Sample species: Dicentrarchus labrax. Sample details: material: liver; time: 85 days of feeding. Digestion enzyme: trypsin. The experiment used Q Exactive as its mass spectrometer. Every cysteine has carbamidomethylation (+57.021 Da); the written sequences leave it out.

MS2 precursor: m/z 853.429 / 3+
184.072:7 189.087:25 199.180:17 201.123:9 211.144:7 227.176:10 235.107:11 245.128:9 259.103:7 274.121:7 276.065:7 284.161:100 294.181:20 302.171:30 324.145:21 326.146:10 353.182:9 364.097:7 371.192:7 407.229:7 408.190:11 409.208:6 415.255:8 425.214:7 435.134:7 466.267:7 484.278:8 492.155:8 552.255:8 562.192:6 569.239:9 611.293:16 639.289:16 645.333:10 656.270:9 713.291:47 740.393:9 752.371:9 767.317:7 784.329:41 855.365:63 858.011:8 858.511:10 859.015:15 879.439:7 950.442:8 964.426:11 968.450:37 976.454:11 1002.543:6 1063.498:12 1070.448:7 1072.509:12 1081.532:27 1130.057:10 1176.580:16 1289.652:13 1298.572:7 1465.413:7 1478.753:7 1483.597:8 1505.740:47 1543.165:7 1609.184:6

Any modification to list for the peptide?
None.

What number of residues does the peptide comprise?
It has 23 residues.

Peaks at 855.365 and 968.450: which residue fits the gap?
Gap: 113.085 | Match: leucine or isoleucine (L/I) | Residue mass: 113.084

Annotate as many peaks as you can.
284.161 = b3-H2O; 855.365 = y8; 1505.740 = y14; 713.291 = y6; 784.329 = y7; 968.450 = y9; 302.171 = b3; 1081.532 = y10; 189.087 = b2; 324.145 = internal WH; 294.181 = y2; 199.180 = internal IL-CO; 1072.509 = y19^2+; 326.146 = internal PNN; 227.176 = internal IL; 656.270 = y5; 569.239 = y4; 201.123 = internal LS; 415.255 = b4; 552.255 = internal LDWH; 950.442 = y9-H2O; 484.278 = b5-H2O; 425.214 = internal PNNV; 276.065 = internal CD; 409.208 = y3

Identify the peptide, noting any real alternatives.
1. STILSLDWHPNNVLLAAGSCDFK [99%]

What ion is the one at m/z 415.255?
Ion: b4. m/z: 415.255. Corresponds to the first 4 residues (STIL), charge 1+.

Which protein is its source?
Actin-related protein 2/3 complex subunit (A0A8C4H7E2), residues 186 to 208 (other genes whose proteins hold it: 2).

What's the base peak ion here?
The peak at m/z 284.161 is b3-H2O: the first 3 residues (STI), charge 1+ after loss of water.

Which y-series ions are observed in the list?
y2, y3, y4, y5, y6, y7, y8, y9, y10, y14 and y19.